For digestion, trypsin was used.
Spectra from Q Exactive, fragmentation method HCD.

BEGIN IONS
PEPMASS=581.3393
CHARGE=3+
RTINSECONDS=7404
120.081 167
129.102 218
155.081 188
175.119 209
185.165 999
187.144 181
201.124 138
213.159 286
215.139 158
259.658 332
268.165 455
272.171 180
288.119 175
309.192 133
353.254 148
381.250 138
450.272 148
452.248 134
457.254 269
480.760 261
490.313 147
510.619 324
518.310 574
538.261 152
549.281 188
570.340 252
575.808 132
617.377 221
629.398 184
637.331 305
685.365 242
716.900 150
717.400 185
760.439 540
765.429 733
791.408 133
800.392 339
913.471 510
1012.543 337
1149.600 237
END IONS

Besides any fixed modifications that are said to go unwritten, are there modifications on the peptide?
No, nothing to report.

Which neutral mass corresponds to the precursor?
It comes to 1740.996 Da, via (m/z − 1.00728) × 3.

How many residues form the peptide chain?
Its length is 16 residues.

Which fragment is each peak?
185.17 -> a2, 765.43 -> y14^2+, 518.31 -> int PGLLH, 913.47 -> y8, 268.17 -> int IPG, 800.39 -> y7, 1012.54 -> y9, 510.62 -> y14^3+, 213.16 -> b2, 457.25 -> y4, 570.34 -> y5, 685.37 -> y6, 1149.60 -> y10, 617.38 -> int PGLLHV, 175.12 -> y1, 155.08 -> int PG, 717.40 -> y13^2+ M+1, 272.17 -> y2, 716.90 -> y13^2+, 381.25 -> int IPGL

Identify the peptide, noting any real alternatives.
VIPGLLHVLDDLANPR
Probability correct: 99%
Probable co-eluting peptide: HDLTAVIEAELTC[+57.0215]LR, 3+, precursor 580.97. Ions: 538.26 -> b5, 549.28 -> y4, 637.33 -> b6, 791.41 -> y6